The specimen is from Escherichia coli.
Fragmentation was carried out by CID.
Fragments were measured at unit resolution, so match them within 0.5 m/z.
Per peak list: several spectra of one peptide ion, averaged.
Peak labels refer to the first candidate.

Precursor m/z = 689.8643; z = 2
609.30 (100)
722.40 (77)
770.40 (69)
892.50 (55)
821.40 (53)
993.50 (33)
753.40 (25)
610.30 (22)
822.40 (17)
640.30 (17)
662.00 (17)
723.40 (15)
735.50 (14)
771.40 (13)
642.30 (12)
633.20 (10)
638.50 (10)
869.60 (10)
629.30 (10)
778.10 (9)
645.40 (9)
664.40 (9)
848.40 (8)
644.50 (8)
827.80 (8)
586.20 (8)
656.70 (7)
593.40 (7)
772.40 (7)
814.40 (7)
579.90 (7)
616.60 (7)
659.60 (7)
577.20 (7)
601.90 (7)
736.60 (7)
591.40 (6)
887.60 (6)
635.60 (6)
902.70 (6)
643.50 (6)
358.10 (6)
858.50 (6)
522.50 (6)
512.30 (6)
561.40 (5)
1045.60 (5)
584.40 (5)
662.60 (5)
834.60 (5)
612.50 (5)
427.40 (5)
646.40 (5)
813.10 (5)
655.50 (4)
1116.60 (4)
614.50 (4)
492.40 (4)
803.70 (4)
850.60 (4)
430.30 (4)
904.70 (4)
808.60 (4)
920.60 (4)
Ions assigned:
* 512.30 = y4
* 609.30 = y5
* 722.40 = y6
* 821.40 = y7
* 892.50 = y8
* 993.50 = y9
* 770.40 = b8
* 645.40 = y12-H2O²⁺
* 640.30 = b7-NH3
* 753.40 = b8-NH3
* 610.30 = y5+i
* 723.40 = y6+i
* 771.40 = b8+i
* 822.40 = y7+i
Best match: ASNLTAVIPDYSK (0.99)
Calculated mass: 1377.7140 Da | Taxon: Escherichia coli